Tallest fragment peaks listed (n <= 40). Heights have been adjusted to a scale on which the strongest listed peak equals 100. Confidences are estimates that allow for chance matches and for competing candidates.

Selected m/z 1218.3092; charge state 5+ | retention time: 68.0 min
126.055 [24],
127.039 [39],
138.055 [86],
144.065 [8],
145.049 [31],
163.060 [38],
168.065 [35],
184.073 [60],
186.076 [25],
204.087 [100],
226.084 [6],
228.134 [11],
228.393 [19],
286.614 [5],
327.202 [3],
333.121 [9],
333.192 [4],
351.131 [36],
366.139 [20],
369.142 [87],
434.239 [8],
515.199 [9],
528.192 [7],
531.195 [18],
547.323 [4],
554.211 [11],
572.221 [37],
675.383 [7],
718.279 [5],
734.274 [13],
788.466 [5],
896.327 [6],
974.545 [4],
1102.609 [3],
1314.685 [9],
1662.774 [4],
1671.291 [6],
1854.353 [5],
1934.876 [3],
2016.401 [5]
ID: none found
Neutral mass: 6086.510 Da

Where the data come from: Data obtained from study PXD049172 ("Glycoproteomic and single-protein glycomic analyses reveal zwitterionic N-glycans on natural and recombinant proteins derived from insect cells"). The study covers Spodoptera frugiperda and Trichoplusia ni. Experimental condition: strain: Sf9; material: whole cell lysate; medium: IPL-41 medium without additives; time: 4 days; extract: tryptic glycopeptides, IP-HILIC enriched; fraction: IP-HILIC fraction 39. Protein cleavage by trypsin. Spectra were acquired on Orbitrap Exploris 480.